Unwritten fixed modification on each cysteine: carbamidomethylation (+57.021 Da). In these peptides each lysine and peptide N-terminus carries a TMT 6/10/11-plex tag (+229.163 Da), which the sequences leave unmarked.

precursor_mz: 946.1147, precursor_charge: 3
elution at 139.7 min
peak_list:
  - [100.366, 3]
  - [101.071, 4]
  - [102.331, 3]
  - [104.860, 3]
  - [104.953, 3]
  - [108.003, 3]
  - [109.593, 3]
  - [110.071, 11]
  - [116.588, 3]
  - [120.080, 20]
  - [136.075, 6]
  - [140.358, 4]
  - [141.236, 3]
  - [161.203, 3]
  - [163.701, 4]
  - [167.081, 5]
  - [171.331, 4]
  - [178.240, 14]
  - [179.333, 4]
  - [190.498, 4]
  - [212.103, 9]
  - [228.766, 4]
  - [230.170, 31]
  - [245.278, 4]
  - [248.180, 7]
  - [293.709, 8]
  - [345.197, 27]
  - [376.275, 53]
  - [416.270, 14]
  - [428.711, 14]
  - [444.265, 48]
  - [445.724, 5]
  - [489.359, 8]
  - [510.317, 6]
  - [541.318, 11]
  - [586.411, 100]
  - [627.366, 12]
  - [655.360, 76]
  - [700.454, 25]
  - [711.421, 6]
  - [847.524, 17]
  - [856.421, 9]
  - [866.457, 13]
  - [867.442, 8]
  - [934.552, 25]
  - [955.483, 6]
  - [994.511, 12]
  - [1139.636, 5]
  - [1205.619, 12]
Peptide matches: {"DVPNPNQDDDDDEGFSFNPLK": 0.99}
Monoisotopic mass: 2835.3241 Da
Precursor error: -0.6 ppm
Matched intensity: 75%
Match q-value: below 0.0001
From protein: MIF4G domain-containing protein (NCBP1, A0ABI7WSG4)
Location: 544-564
Neutral mass: 2835.322 Da
Residues the ladder does not order: P5-N6, D8-F15
Assignments:
- immonium Q, 101.071
- immonium F, 120.080
- int PN, 212.103
- cleaved tag, 230.170
- y3(2+), 293.709
- b1, 345.197
- y1, 376.275
- a2, 416.270
- b2, 444.265
- y2, 489.359
- b3, 541.318
- y3, 586.411
- a4, 627.366
- b4, 655.360
- y4, 700.454
- y5, 847.524
- b6, 866.457
- y6, 934.552
- b7, 994.511

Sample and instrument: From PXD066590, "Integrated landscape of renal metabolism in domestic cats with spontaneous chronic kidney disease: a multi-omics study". The sample under study is from Felis catus. The proteins had been digested by trypsin. Measurements were performed with Orbitrap Fusion Lumos as the instrument.